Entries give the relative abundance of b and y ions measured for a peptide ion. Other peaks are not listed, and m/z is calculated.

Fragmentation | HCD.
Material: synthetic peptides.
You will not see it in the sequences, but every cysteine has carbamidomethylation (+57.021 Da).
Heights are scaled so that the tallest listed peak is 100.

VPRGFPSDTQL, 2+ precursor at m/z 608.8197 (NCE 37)
132.102 7 y1
197.128 10 b2
260.160 5 y2
279.163 1 b5^2+
327.690 3 b6^2+
353.230 6 b3
361.208 1 y3
371.206 2 b7^2+
410.251 3 b4
428.719 9 b8^2+
479.243 5 b9^2+
557.319 43 b5
654.372 3 b6
660.320 5 y6
741.404 14 b7
856.431 100 b8
957.479 16 b9
1020.511 1 y9
1085.537 6 b10
1117.564 2 y10

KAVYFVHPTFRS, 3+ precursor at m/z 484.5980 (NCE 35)
106.050 1 y1
200.139 4 b2
262.151 2 y2
299.208 4 b3
304.164 28 y5^2+
305.173 1 b5^2+
372.693 25 y6^2+
409.219 6 y3
422.227 4 y7^2+
423.237 3 b7^2+
462.271 3 b4
495.761 9 y8^2+
510.267 16 y4
522.287 1 b9^2+
577.293 17 y9^2+
607.320 100 y5
609.340 9 b5
626.827 8 y10^2+
662.346 11 y11^2+
708.408 10 b6
744.379 24 y6
843.447 8 y7
845.467 2 b7
990.516 6 y8
1153.579 3 y9

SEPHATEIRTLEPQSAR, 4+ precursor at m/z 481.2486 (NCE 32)
175.119 45 y1
217.082 43 b2
246.156 10 y2
279.653 35 y5^2+
333.188 82 y3
344.175 6 y6^2+
451.194 7 b4
461.247 34 y4
491.267 5 y13^3+
529.291 5 y9^2+
536.953 55 y14^3+
558.299 54 y5
561.781 11 b10^2+
569.304 62 y15^3+
583.292 5 b16^3+
585.833 25 y10^2+
618.323 19 b11^2+
682.844 45 b12^2+
687.342 12 y6
700.878 31 y12^2+
731.370 11 b13^2+
736.397 100 y13^2+
752.321 11 b7
804.926 18 y14^2+
865.405 6 b8

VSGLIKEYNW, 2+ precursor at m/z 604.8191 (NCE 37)
187.108 100 b2
205.097 92 y1
244.129 60 b3
319.140 50 y2
357.213 61 b4
470.297 10 b5
482.203 8 y3
727.435 33 b7
739.341 61 y5
852.425 39 y6
890.498 11 b8
1004.541 10 b9

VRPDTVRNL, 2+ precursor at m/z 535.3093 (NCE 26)
132.102 10 y1
246.145 4 y2
256.177 45 b2
402.246 2 y3
407.725 19 y7^2+
412.741 27 b7^2+
468.257 69 b4
485.775 4 y8^2+
501.314 2 y4
569.304 7 b5
602.362 65 y5
668.373 8 b6
717.389 3 y6
814.442 100 y7

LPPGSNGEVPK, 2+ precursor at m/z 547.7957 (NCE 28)
147.113 1 y1
211.144 24 b2
244.166 8 y2
308.197 1 b3
343.234 1 y3
365.218 1 b4
442.727 20 y9^2+
491.254 100 y10^2+
643.341 1 y6
730.373 1 y7
752.357 2 b8
787.394 4 y8
851.426 3 b9
884.447 83 y9
981.500 2 y10

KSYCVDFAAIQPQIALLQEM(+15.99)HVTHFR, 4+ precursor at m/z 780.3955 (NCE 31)
175.119 8 y1
216.134 1 b2
322.187 10 y2
377.165 2 b6^2+
379.198 1 b3
398.714 1 y6^2+
450.700 6 b7^2+
459.246 10 y3
476.247 1 y11^3+
486.218 13 b8^2+
521.737 9 b9^2+
536.753 2 y8^2+
539.228 3 b4
560.294 24 y4
578.279 1 b10^2+
600.783 4 y9^2+
612.658 37 y15^3+
638.297 6 b5
657.325 8 y10^2+
659.362 8 y5
713.867 11 y11^2+
749.385 28 y12^2+
753.324 14 b6
796.421 8 y6
805.927 21 y13^2+
869.956 7 y14^2+
900.392 15 b7
918.483 100 y15^2+
943.457 7 y7
971.429 25 b8
982.512 6 y16^2+
1039.054 2 y17^2+
1042.466 71 b9
1072.499 5 y8
1155.550 18 b10
1200.558 8 y9
1283.609 10 b11
1313.642 8 y10
1426.726 4 y11
1497.763 5 y12
1610.847 1 y13

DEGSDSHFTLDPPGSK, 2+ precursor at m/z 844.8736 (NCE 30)
147.113 2 y1
234.145 3 y2
245.077 3 b2
291.166 3 y3
302.098 1 b3
388.219 16 y4
485.272 100 y5
504.157 1 b5
549.783 1 y10^2+
591.189 1 b6
593.299 1 y11^2+
600.299 2 y6
713.383 1 y7
722.839 1 y14^2+
728.248 9 b7
787.360 1 y15^2+
814.430 3 y8
875.317 8 b8
961.499 3 y9
976.364 4 b9
1089.448 4 b10
1098.558 1 y10
1185.590 1 y11
1204.475 27 b11

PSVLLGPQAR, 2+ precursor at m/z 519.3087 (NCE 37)
175.119 42 y1
185.092 66 b2
284.160 59 b3
397.245 21 b4
471.267 9 y4
528.289 100 y5
641.373 86 y6
754.457 66 y7
853.525 37 y8
940.557 63 y9

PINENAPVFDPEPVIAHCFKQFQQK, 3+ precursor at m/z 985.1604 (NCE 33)
147.113 5 y1
211.144 36 b2
275.171 9 y2
325.187 54 b3
403.230 8 y3
454.230 40 b4
550.298 18 y4
568.273 31 b5
625.809 7 y9^2+
639.310 52 b6
661.327 17 y10^2+
678.357 19 y5
717.869 10 y11^2+
806.452 11 y6
815.930 54 y13^2+
835.431 9 b8
920.965 9 b17^2+
928.977 100 y15^2+
953.520 23 y7
986.491 15 y16^2+
1060.025 14 y17^2+
1097.526 18 b10
1113.551 25 y8
1158.086 41 y19^2+
1193.604 13 y20^2+
1250.610 35 y9
1250.626 35 y21^2+
1321.647 34 y10
1323.622 10 b12
1434.731 16 y11
1630.852 29 y13
1856.948 19 y15

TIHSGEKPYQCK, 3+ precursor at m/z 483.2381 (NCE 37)
147.113 20 y1
215.139 10 b2
307.143 78 y2
348.163 41 y5^2+
352.198 28 b3
435.202 19 y3
439.230 4 b4
496.251 5 b5
505.242 9 y8^2+
548.758 30 y9^2+
598.265 50 y4
617.288 30 y10^2+
625.294 7 b6
695.318 100 y5
823.413 8 y6
1009.477 8 y8
1096.509 17 y9

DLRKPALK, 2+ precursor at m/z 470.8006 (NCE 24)
147.113 35 y1
229.118 2 b2
260.197 6 y2
356.745 3 y6^2+
397.748 18 b7^2+
413.287 100 y7^2+
513.314 4 b4
681.404 10 b6
794.488 31 b7

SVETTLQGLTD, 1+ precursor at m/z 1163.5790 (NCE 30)
187.108 85 b2
235.092 56 y2
316.150 77 b3
417.198 51 b4
518.246 60 b5
533.257 100 y5
631.330 52 b6
646.341 24 y6
759.388 20 b7
816.410 85 b8
929.494 20 b9

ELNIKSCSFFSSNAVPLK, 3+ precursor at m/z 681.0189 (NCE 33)
147.113 14 y1
243.134 8 b2
260.197 9 y2
357.177 9 b3
357.250 100 y3
456.318 7 y4
470.261 3 b4
527.355 7 y5
641.398 8 y6
685.388 1 b6
728.430 14 y7
786.398 5 y14^2+
793.369 1 b14^2+
815.462 32 y8
845.419 1 b7
899.961 1 y16^2+
932.451 7 b8
962.531 14 y9
1079.519 6 b9
1109.599 1 y10
1196.631 1 y11
1443.694 3 y13